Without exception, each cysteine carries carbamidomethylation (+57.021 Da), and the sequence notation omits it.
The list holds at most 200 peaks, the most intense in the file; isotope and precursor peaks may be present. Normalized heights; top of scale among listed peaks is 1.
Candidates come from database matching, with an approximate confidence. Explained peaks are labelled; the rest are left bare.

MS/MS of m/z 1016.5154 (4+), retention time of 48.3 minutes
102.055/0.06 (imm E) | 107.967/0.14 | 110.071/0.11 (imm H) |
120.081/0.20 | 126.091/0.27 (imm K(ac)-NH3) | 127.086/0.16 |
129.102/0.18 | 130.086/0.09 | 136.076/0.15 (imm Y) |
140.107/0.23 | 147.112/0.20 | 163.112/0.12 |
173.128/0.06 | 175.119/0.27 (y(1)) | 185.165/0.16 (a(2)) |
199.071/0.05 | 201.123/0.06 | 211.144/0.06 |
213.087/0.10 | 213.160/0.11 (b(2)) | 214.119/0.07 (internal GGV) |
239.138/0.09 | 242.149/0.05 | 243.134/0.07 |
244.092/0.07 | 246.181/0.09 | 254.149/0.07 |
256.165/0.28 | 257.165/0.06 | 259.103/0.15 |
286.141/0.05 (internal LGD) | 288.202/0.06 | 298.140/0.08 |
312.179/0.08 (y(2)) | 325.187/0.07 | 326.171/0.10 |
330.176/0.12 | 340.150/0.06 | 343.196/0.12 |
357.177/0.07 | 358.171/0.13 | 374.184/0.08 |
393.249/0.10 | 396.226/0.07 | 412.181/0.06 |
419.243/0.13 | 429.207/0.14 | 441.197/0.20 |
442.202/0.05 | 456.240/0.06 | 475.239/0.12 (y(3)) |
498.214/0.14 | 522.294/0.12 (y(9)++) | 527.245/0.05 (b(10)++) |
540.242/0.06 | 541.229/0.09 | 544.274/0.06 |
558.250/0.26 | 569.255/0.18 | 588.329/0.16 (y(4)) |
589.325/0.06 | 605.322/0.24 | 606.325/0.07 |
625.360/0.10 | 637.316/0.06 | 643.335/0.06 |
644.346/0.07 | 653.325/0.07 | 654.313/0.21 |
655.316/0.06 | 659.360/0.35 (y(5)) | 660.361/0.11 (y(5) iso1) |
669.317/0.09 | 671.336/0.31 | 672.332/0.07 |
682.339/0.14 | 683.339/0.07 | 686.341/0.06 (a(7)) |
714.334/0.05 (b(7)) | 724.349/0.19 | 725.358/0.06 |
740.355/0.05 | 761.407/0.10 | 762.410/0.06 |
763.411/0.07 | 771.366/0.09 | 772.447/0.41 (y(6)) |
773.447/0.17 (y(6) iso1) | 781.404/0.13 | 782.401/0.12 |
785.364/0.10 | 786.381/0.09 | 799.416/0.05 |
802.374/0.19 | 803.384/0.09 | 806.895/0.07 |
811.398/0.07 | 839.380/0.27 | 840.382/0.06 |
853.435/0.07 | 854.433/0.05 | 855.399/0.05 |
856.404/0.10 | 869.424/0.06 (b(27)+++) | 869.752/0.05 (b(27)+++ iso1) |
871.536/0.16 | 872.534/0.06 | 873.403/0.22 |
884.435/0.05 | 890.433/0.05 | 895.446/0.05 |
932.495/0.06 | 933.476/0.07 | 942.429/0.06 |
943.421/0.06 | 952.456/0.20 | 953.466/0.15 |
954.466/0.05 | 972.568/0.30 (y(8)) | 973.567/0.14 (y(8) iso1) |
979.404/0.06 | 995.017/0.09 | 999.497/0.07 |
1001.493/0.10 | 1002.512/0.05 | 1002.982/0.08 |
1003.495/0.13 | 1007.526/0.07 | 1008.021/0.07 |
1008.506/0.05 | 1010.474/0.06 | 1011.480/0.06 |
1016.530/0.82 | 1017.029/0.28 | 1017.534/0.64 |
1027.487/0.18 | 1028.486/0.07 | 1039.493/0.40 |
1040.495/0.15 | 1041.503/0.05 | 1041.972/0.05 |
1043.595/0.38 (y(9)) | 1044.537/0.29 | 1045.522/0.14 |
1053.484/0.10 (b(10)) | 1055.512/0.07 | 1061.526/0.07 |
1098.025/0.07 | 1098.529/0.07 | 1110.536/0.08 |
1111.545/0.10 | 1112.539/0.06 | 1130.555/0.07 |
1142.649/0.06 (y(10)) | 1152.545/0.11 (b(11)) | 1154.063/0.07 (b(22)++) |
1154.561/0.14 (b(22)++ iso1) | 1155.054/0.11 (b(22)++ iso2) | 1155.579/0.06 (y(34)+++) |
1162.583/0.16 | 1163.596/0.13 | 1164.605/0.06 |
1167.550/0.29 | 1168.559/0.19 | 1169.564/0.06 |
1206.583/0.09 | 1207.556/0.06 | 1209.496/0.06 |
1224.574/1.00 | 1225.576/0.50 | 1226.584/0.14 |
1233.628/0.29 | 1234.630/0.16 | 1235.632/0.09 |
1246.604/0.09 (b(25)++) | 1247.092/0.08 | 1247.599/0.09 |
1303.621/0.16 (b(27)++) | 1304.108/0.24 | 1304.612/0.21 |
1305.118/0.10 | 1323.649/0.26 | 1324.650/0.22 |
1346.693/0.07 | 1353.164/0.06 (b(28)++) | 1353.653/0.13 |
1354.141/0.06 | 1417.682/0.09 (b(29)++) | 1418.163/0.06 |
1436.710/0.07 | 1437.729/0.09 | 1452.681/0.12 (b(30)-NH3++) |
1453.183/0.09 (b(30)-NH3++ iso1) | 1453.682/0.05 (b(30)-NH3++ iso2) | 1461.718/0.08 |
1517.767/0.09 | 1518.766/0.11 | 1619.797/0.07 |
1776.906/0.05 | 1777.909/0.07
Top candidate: VLGDDVDHMAVSGTK[Acetyl]SMTGHLLGGAGGVESVATVLALYHR
Confidence in the match: highly likely
Competing matches: none
Formula: C175H284N50O57S2
Explained intensity: 21%
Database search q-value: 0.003
Protein: 3-oxoacyl-[acyl-carrier-protein] synthase 2 (fabF, Q9RDP7)
Measured neutral mass: 4062.032 Da
Stretches of unproven order: V1-L2, G3-V6, H8-A10, S12-L22, G23-A25, T33-V34

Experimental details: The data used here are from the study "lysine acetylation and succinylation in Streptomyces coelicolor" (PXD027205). The sample comes from Streptomyces coelicolor. Sample details: strain: M145; material: mycelium cells; medium: TSB with 50 mM glucose; time: log phase, 2 days. The digest was prepared with trypsin. Fragmentation by HCD; spectra measured on Q Exactive HF-X.